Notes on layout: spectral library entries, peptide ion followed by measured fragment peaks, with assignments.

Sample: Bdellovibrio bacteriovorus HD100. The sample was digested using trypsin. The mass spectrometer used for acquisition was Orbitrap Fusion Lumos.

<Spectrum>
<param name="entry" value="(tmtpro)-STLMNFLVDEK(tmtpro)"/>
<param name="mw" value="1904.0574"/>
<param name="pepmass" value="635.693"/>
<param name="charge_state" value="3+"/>
<mz_values>120.080 215.102 226.822 230.170 233.164 233.180 234.123 246.090 261.158 262.118 294.687 303.692 305.214 328.185 330.180 348.136 369.212 375.201 388.288 392.245 393.159 417.721 426.233 451.319 467.256 475.282 477.257 491.256 493.293 499.767 533.801 562.351 578.382 580.361 588.366 605.375 606.377 677.379 694.385 695.388 705.377 709.421 736.417 737.417 745.341 776.445 793.450 794.455 823.462 833.449 850.457 851.459 907.537 954.541 970.533 997.523 998.527 1094.588 1111.615</mz_values>
<intensity_values>407 19 160 39 30 21 55 120 20 20 21 12 57 11 19 45 77 18 28 36 13 22 85 318 16 29 34 37 147 217 15 66 55 278 37 41 727 44 34 707 10 28 28 479 14 21 18 377 52 14 60 1000 65 12 101 17 275 11 32</intensity_values>
<assignment>"imm F" "internal VD" "" "" "internal FL-CO" "" "internal NF-CO" "internal MN" "internal FL" "internal NF" "" "" "whole tag" "internal LVD" "" "" "" "internal NFL" "" "b1+" "internal MNF" "" "" "y1+" "" "b2-H2O+" "" "" "b2+" "" "" "y2-H2O+" "a3+" "y2+" "b3-H2O+" "" "b3+" "y3-H2O+" "" "y3+" "" "a4+" "" "b4+" "" "y4-H2O+" "" "y4+" "a5+" "b5-H2O+" "" "b5+" "y5+" "" "a6+" "" "b6+" "b7-NH3+" "b7+"</assignment>
</Spectrum>
Probability correct: 0.99

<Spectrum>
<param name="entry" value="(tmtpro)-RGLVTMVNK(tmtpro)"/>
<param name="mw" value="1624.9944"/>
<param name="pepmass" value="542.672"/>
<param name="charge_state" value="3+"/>
<mz_values>213.086 226.809 226.825 230.170 233.180 235.107 246.155 263.102 290.184 294.193 305.213 323.224 351.750 365.749 372.139 388.287 392.143 394.258 398.753 402.273 404.226 407.266 407.760 416.270 445.781 451.318 467.793 481.791 508.340 531.325 565.361 588.347 588.838 597.352 614.392 631.421 661.400 664.430 690.410 692.461 697.416 698.921 724.422 726.427 732.934 734.938 803.540 813.521 814.510 831.535 896.516 934.581 945.550 962.575 1018.563 1033.650 1044.615 1061.642 1147.688 1175.693 1176.674 1192.703 1193.695 1233.688 1237.896 1239.713 1242.707 1286.701 1293.722 1294.711 1303.728 1311.745 1315.759 1317.766 1339.740 1441.628</mz_values>
<intensity_values>35 45 223 94 40 139 48 74 42 38 179 46 162 54 62 80 110 79 37 92 58 58 64 272 57 378 265 380 175 190 635 127 160 191 196 55 120 298 57 49 84 148 144 157 1000 821 61 64 159 107 78 156 78 224 30 232 28 175 44 131 108 34 161 29 25 43 30 65 26 64 371 369 212 145 87 30</intensity_values>
<assignment>"" "" "" "" "" "" "" "" "" "" "whole tag" "" "" "b4++" "" "" "" "" "" "" "" "b5-H2O++" "b5-NH3++" "b5++" "" "y1+" "" "b6++" "" "b7++" "y2+" "b8++" "" "" "b3-NH3+" "b3+" "" "y3+" "" "" "" "" "" "" "" "" "a5+" "b5-H2O+" "b5-NH3+" "b5+" "y5+" "a6+" "b6-NH3+" "b6+" "" "a7+" "b7-NH3+" "b7+" "y8-H2O+" "b8+" "" "" "" "" "" "" "" "" "" "" "" "" "" "" "" ""</assignment>
</Spectrum>
Probability correct: 0.99

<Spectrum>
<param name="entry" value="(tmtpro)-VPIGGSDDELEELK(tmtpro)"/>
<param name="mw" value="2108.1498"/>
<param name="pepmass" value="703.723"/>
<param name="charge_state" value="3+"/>
<mz_values>136.075 215.138 226.811 226.827 227.102 230.170 233.180 241.081 243.133 245.076 259.091 305.214 323.224 343.695 347.204 360.103 364.734 375.115 376.287 388.289 396.115 404.282 432.135 448.768 450.316 451.319 460.287 475.318 492.534 501.337 543.168 550.384 561.179 564.402 578.793 586.423 589.329 590.363 614.418 616.845 642.273 671.340 671.440 675.441 686.381 693.445 718.069 728.462 751.092 771.317 787.428 794.105 804.481 815.493 822.487 823.469 839.463 840.979 848.797 855.472 874.875 890.493 900.511 930.520 935.569 947.548 971.550 1012.047 1045.547 1047.562 1076.601 1112.595 1135.604 1155.903 1174.585 1191.158 1250.680 1252.670 1528.862 1533.511</mz_values>
<intensity_values>149 70 162 560 77 68 36 45 61 87 39 105 104 120 39 63 71 50 108 37 52 1000 71 48 36 919 108 44 50 35 38 39 98 490 46 48 60 54 511 59 176 61 169 65 379 421 348 94 132 105 146 245 43 79 233 41 31 38 49 34 33 43 49 86 36 33 40 33 136 38 75 54 34 49 339 33 35 60 34 35</intensity_values>
<assignment>"" "internal EL-CO" "" "" "" "" "" "internal EE-H2O" "internal EL" "internal DE" "internal EE" "whole tag" "" "" "" "internal DDE" "" "internal GSDD" "a1+" "" "" "b1+" "" "" "" "y1+" "" "" "" "b2+" "" "" "" "y2+" "" "a3+" "" "" "b3+" "" "" "" "b4+" "y3-H2O+" "" "y3+" "" "b5+" "" "" "" "" "y4-H2O+" "b6+" "y4+" "" "" "" "" "" "" "" "" "b7+" "y5+" "" "" "" "b8+" "" "" "" "" "" "b9+" "" "" "" "" ""</assignment>
</Spectrum>
Probability correct: 0.99

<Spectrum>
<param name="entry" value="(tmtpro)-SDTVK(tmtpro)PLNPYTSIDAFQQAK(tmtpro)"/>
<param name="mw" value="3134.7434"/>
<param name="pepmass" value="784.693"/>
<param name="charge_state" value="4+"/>
<mz_values>120.081 226.822 230.169 233.127 233.179 239.113 240.098 243.474 257.124 261.124 276.134 305.214 316.150 325.164 325.185 344.160 362.167 372.222 380.734 388.286 392.246 404.191 404.282 413.180 451.318 507.272 517.365 520.979 521.354 522.355 557.305 569.846 570.348 608.320 609.016 633.388 650.412 661.419 674.914 675.415 677.313 707.389 731.935 732.437 761.443 778.473 847.993 848.497 862.493 890.503 904.016 904.515 913.020 925.539 938.526 947.533 948.031 956.538 1001.491 1004.065 1062.084 1070.592 1098.114 1106.107 1111.605 1139.687 1155.926 1302.730 1349.834 1401.786 1411.776 1412.849 1781.314 2201.045 2340.019 2947.532 2979.150 2982.145 2982.873</mz_values>
<intensity_values>82 285 46 30 22 20 46 25 27 39 29 72 29 23 98 27 18 26 69 34 21 22 73 40 382 35 38 49 34 403 26 145 1000 45 35 110 221 45 53 229 55 59 93 907 94 83 28 63 116 32 24 38 55 32 42 77 119 76 28 34 23 137 50 57 49 73 22 26 23 21 22 22 23 22 26 27 32 56 39</intensity_values>
<assignment>"imm F" "" "" "internal PY-CO" "" "" "" "" "internal QQ" "internal PY" "internal FQ" "whole tag" "internal DTV" "" "internal PLN" "" "" "" "" "" "b1+" "internal FQQ" "" "" "y1+" "b2+" "" "" "" "y2+" "" "" "b5++" "b3+" "" "y3-NH3+" "y3+" "" "" "b7++" "internal PYTSID" "b4+" "" "b8++" "y4-NH3+" "y4+" "" "" "b10++" "" "b11-H2O++" "b11-H2O++ M+1" "b11++" "y5+" "" "b12-H2O++" "b12-H2O++ M+1" "b12++" "" "b13-H2O++" "b14-NH3++" "b14++" "" "b15++" "y7+" "b5+" "" "" "b7+" "" "" "" "" "" "" "" "" "" ""</assignment>
</Spectrum>
Probability correct: 0.99